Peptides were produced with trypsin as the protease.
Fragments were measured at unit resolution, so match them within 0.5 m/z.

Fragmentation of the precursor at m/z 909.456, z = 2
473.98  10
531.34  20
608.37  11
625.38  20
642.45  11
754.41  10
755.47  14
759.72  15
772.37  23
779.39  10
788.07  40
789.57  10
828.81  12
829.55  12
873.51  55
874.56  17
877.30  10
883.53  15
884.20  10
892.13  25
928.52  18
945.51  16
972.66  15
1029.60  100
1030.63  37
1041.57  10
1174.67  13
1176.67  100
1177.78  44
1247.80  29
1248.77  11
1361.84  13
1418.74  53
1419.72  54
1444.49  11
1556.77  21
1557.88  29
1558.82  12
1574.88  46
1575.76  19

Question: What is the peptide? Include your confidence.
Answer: NEGVGNAFGVNDISSIPK - 99%

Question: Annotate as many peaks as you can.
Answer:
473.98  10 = unknown
531.34  20 = y5
608.37  11 = unknown
625.38  20 = b7-NH3
642.45  11 = b7
754.41  10 = unknown
755.47  14 = unknown
759.72  15 = unknown
772.37  23 = b8-NH3
779.39  10 = unknown
788.07  40 = y16++
789.57  10 = b8
828.81  12 = unknown
829.55  12 = unknown
873.51  55 = y8
874.56  17 = y8 13C
877.30  10 = unknown
883.53  15 = unknown
884.20  10 = unknown
892.13  25 = unknown
928.52  18 = b10-NH3
945.51  16 = b10
972.66  15 = y9
1029.60  100 = y10
1030.63  37 = y10 13C
1041.57  10 = b11-H2O
1174.67  13 = b12
1176.67  100 = y11
1177.78  44 = y11 13C
1247.80  29 = y12
1248.77  11 = y12 13C
1361.84  13 = y13
1418.74  53 = y14
1419.72  54 = y14 13C
1444.49  11 = unknown
1556.77  21 = b16-H2O
1557.88  29 = y16-NH3
1558.82  12 = y16-NH3 13C
1574.88  46 = y16
1575.76  19 = y16 13C

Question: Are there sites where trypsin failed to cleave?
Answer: Zero missed sites.

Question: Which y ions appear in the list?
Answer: y5, y8, y9, y10, y11, y12, y13, y14 and y16.

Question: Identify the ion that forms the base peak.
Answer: m/z 1176.67 is identified as y11, representing the last 11 residues (FGVNDISSIPK), charge 1+.